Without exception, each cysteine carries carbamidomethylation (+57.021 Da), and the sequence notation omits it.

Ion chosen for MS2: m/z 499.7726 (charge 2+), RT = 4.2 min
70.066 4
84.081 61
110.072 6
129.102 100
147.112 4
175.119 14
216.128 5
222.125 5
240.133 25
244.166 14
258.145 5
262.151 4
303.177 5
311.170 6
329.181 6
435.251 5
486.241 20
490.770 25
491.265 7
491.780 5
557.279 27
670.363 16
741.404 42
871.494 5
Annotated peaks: 84.081 -> Imm-K-NH3 | 741.404 -> y7+ | 557.279 -> y5+ | 490.770 -> precursor-H2O++ | 240.133 -> b2-H2O+ | 486.241 -> y4+ | 670.363 -> y6+ | 175.119 -> y1+ | 311.170 -> b3-H2O+ | 110.072 -> Imm-H | 329.181 -> b3+ | 435.251 -> y8++ | 258.145 -> b2+ | 262.151 -> y2+
Interpretation: EKALASHSR, confident, 99%
Modified residues: none; Molecular formula: C41H71N15O14; Monoisotopic mass: 997.5305 Da; Matched intensity: 63%; Cleavages seen: 7 of 8; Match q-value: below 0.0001; Order not fixed by the main ion series: S6-H7

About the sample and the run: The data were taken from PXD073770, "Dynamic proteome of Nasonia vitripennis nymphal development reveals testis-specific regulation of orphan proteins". Sample origin: Nasonia vitripennis. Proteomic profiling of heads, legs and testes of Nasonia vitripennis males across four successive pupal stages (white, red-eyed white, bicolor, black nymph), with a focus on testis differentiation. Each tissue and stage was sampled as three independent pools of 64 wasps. Peptides were generated by digestion with trypsin. Data were collected on Q Exactive HF.